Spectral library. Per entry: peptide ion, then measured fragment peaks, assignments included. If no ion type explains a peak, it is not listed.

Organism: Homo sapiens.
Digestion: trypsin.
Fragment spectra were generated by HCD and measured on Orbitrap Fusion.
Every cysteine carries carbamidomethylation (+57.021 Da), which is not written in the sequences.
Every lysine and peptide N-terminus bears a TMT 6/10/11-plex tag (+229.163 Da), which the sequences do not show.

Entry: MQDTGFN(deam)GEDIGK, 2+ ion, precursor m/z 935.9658
104.051 12 immonium M
230.170 67 intact tag
333.216 13 a1
359.251 2 y1-NH3
361.211 33 b1
376.275 21 y1
433.297 41 y2
461.275 5 a2
489.269 20 b2
546.381 64 y3
604.296 78 b3
644.379 3 y4-NH3
661.409 15 y4
677.348 5 a4
705.345 20 b4
762.366 11 b5
847.473 100 y6
881.438 11 a6
909.435 17 b6
926.961 38 precursor-H2O++
944.485 5 y7-H2O
962.499 28 y7
1006.450 4 b7-H2O
1024.462 91 b7
1081.481 6 b8
1109.561 7 y8
1166.586 22 y9
1210.523 16 b9
1249.625 5 y10-H2O
1267.636 54 y10
1307.549 4 b10-H2O
1325.553 64 b10
1364.654 4 y11-H2O
1382.662 17 y11
1492.705 2 y12-H2O
1493.683 9 y12-NH3
1495.654 9 b12
1510.733 9 y12
Confidence in the match: secure

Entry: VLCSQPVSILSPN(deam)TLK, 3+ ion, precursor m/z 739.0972
169.133 13 internal PV-CO
173.128 3 internal SI-CO
197.128 5 internal PV
201.124 7 internal SI
213.087 3 internal PN(deam)
230.170 25 intact tag
266.150 30 internal PVS-H2O
284.162 9 internal PVS
329.238 3 b1
376.276 23 y1
401.747 35 y5++
442.323 10 b2
445.263 3 y6++
489.359 16 y2
493.291 5 y7-NH3++
590.408 34 y3
602.350 10 b3
689.388 9 b4
705.435 32 y4
784.478 9 y5-H2O
789.448 7 a5
799.436 4 b5-H2O
802.487 71 y5
817.445 100 b5
889.518 21 y6
1002.607 12 y7
1013.567 14 b7
1082.585 26 b8-H2O
1100.588 14 b8
1195.664 5 b9-H2O
1202.720 5 y9
1213.680 7 b9
1326.767 8 b10
1413.797 4 b11
Confidence in the match: secure

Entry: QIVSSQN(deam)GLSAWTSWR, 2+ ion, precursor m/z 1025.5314
112.087 3 immonium R-NH3
158.092 3 y1-NH3
159.091 13 immonium W
175.119 23 y1
230.170 45 intact tag
274.118 5 internal SW
330.234 23 a1
344.171 8 y2-NH3
358.228 92 b1
361.198 6 y2
431.203 4 y3-NH3
443.318 14 a2
448.229 9 y3
471.313 64 b2
532.252 3 y4-NH3
542.388 5 a3
549.278 10 y4
570.381 54 b3
639.403 2 b4-H2O
657.414 21 b4
716.449 3 a5
718.332 5 y5-NH3
726.439 4 b5-H2O
735.359 9 y5
744.446 9 b5
806.394 7 y6
854.492 3 b6-H2O
872.505 9 b6
893.426 13 y7
969.519 2 b7-H2O
970.506 4 b7-NH3
987.531 56 b7
1016.526 23 precursor-H2O++
1017.022 38 precursor-NH3++
1044.554 14 b8
1045.530 7 y9-H2O
1063.532 100 y9
1129.640 5 a9
1157.642 13 b9
1178.560 14 y10
1226.653 5 b10-H2O
1244.671 10 b10
1289.596 2 y11-NH3
1297.693 5 b11-H2O
1306.612 8 y11
1315.702 14 b11
1393.649 20 y12
1462.671 3 y13-H2O
1480.682 56 y13
1501.786 5 b12
1561.746 3 y14-H2O
1579.749 44 y14
1584.826 2 b13-H2O
1602.829 3 b13
1671.848 3 b14-H2O
1689.855 3 b14
1692.833 31 y15
Confidence in the match: secure